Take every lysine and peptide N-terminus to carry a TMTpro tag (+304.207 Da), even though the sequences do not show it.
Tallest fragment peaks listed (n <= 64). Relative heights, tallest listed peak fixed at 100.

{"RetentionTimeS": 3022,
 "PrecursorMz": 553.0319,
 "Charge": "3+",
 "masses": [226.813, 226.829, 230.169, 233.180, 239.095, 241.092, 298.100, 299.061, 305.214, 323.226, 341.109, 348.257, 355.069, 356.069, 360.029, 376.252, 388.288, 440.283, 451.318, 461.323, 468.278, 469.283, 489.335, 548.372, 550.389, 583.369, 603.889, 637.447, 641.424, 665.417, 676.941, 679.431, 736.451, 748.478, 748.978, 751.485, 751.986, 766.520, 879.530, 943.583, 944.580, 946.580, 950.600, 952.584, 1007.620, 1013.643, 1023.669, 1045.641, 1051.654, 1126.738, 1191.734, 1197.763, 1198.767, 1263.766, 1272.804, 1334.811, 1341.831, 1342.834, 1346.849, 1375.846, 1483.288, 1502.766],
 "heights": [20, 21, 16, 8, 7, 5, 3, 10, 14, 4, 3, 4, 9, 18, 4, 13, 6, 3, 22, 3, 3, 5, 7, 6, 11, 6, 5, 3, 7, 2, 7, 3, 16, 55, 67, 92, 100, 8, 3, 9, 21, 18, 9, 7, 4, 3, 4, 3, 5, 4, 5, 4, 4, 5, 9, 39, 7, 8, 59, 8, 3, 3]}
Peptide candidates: {"ALKGEVK": "90%"}
Mods: only the fixed ones
Calculated monoisotopic mass: 1656.0756 Da
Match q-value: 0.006
Species: Bdellovibrio bacteriovorus
Measured neutral mass: 1656.074 Da
Explained peaks: tag ion 305.21, a1 348.26, b1 376.25, y1 451.32, b3++ 461.32, b2 489.34, y2 550.39, b6++ 603.89, y6++ 641.42, y3 679.43, y4 736.45

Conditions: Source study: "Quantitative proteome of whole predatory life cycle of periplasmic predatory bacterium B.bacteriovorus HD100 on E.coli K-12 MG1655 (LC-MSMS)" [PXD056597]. Origin (species): Bdellovibrio bacteriovorus HD100. Conditions of this sample: strain: HD100 and K-12 MG1655; material: cell pellet; genotype: wild type; medium: Ca/HEPES buffer. The peptides come from proteins digested with trypsin. These spectra were measured on Orbitrap Fusion Lumos.